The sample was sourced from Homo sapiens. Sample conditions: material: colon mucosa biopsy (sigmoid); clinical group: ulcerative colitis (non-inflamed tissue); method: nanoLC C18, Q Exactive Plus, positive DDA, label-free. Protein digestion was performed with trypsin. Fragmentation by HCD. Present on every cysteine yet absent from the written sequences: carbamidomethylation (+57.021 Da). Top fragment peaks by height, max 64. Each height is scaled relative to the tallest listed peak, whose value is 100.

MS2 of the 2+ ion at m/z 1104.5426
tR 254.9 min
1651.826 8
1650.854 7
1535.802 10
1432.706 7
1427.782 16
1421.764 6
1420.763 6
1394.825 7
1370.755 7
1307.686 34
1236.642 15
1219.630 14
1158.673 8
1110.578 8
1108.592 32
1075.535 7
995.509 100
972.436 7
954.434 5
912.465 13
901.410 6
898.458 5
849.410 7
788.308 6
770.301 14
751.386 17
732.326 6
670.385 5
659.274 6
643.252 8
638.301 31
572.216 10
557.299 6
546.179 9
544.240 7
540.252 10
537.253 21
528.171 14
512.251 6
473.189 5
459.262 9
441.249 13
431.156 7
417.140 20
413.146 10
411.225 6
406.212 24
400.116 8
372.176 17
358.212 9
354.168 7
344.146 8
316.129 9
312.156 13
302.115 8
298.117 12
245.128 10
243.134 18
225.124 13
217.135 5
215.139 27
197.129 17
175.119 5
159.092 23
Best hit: EIEWDDLAQLPFLTMCVK (very strong)
Modified residues: only the fixed ones
Elemental formula: C100H154N22O30S2
Theoretical neutral mass: 2207.0643 Da
Bonds covered: 13 of 17
Source protein: Cytochrome P450 4F12 (CYP4F12, Q9HCS2)
Organism: Homo sapiens
Stretches of unproven order: E1-I2, W4-D5, C16-K18
Peak annotations: 159.092 is imm W, 215.139 is a2, 217.135 is PF-CO internal, 225.124 is b2-H2O, 243.134 is b2, 245.128 is PF internal, 298.117 is EW-H2O internal, 302.115 is WD internal, 316.129 is EW internal, 344.146 is DDL internal, 354.168 is b3-H2O, 358.212 is LPF internal, 372.176 is b3, 406.212 is y3, 413.146 is EWD-H2O internal, 417.140 is WDD internal, 431.156 is EWD internal, 459.262 is PFLT internal, 537.253 is y4, 540.252 is b4-H2O, 544.240 is IEWD internal, 638.301 is y5, 751.386 is y6, 770.301 is b6-H2O, 788.308 is b6, 898.458 is y7, 954.434 is b8-H2O, 972.436 is b8, 995.509 is y8, 1108.592 is y9, 1219.630 is y10-NH3, 1236.642 is y10, 1307.686 is y11, 1420.763 is y12, 1421.764 is y12 M+1, 1535.802 is y13